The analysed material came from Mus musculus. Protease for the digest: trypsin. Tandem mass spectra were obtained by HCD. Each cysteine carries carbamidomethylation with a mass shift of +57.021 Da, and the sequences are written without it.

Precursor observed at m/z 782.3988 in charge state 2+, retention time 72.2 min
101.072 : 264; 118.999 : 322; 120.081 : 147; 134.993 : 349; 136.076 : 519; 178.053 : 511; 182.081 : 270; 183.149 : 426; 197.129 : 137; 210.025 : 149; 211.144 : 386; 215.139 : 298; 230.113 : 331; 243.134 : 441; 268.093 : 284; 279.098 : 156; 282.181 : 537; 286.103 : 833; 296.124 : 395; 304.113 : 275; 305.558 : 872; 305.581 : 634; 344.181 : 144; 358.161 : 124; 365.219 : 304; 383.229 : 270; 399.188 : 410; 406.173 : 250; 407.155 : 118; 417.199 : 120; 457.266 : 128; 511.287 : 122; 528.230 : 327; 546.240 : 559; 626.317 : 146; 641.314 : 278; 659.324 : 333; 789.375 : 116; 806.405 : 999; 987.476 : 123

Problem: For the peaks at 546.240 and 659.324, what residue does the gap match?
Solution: The residue mass of leucine or isoleucine (L/I) is 113.084, which matches the gap of 113.084.

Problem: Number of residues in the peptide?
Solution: 14 residues in total.

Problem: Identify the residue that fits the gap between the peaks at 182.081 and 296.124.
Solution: The spacing of 114.043 matches asparagine (N), whose residue mass is 114.043.

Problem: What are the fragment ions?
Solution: 182.081 -> y1; 296.124 -> y2; 806.405 -> y7; 304.113 -> b3; 417.199 -> b4; 546.240 -> b5; 659.324 -> b6; 279.098 -> y2-NH3; 406.173 -> y3-H2O; 407.155 -> y3-NH3; 789.375 -> y7-NH3; 286.103 -> b3-H2O; 399.188 -> b4-H2O; 528.230 -> b5-H2O; 641.314 -> b6-H2O; 183.149 -> int(PI-CO); 197.129 -> int(VP); 211.144 -> int(PI); 215.139 -> int(TL); 230.113 -> int(TQ); 243.134 -> int(LE); 282.181 -> int(PIA); 344.181 -> int(TLE); 383.229 -> int(PIAT); 457.266 -> int(TLEL); 511.287 -> int(PIATQ); 101.072 -> Q immonium; 136.076 -> Y immonium

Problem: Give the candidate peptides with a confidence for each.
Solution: DSTLELVPIATQNY, probability 0.99

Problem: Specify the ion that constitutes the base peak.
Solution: The ion y7 gives the peak at m/z 806.405; it corresponds to the last 7 residues (PIATQNY), charge 1+.

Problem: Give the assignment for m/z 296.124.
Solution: What appears at m/z 296.124 is y2, namely the last 2 residues (NY), charge 1+.

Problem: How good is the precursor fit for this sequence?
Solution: Computed m/z 782.3987, giving +0.2 ppm error.

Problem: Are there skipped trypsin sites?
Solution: No site was missed.